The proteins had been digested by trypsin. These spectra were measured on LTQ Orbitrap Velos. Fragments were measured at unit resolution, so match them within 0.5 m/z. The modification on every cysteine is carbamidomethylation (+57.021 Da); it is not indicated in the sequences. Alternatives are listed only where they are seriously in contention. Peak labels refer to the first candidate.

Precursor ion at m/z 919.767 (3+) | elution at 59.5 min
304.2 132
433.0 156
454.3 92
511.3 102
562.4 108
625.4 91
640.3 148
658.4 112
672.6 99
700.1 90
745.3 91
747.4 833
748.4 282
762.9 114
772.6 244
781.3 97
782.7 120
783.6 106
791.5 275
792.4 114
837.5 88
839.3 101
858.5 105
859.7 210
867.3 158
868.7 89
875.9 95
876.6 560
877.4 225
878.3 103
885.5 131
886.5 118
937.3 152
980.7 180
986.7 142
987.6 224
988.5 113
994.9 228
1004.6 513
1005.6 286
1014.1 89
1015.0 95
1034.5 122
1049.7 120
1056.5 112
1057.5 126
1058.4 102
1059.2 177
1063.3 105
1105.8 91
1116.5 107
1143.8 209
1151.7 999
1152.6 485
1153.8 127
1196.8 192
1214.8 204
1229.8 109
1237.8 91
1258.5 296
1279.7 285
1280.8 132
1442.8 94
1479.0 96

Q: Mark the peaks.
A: 304.2 (y2) | 454.3 (b5-H2O) | 562.4 (y4) | 658.4 (b13(2+)) | 747.4 (y6) | 748.4 (y6 iso1) | 772.6 (y12(2+)) | 839.3 (y22(3+)) | 858.5 (y7-H2O) | 868.7 (b9-NH3 or b16-H2O(2+)) | 876.6 (y7) | 877.4 (y7 iso1) | 885.5 (b9) | 937.3 (y15(2+)) | 980.7 (b10-H2O) | 987.6 (y8-NH3) | 988.5 (y8-NH3 iso1) | 994.9 (y16(2+)) | 1004.6 (y8) | 1005.6 (y8 iso1) | 1034.5 (b19(2+)) | 1143.8 (y19(2+)) | 1151.7 (y9) | 1152.6 (y9 iso1) | 1196.8 (b12-H2O) | 1214.8 (b12) | 1229.8 (y21(2+)) | 1258.5 (y22(2+)) | 1279.7 (y10) | 1280.8 (y10 iso1) | 1442.8 (y11) | 1479.0 (b14)

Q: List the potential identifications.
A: EIGGDGIKDITDTYKFQEGQEEER - confident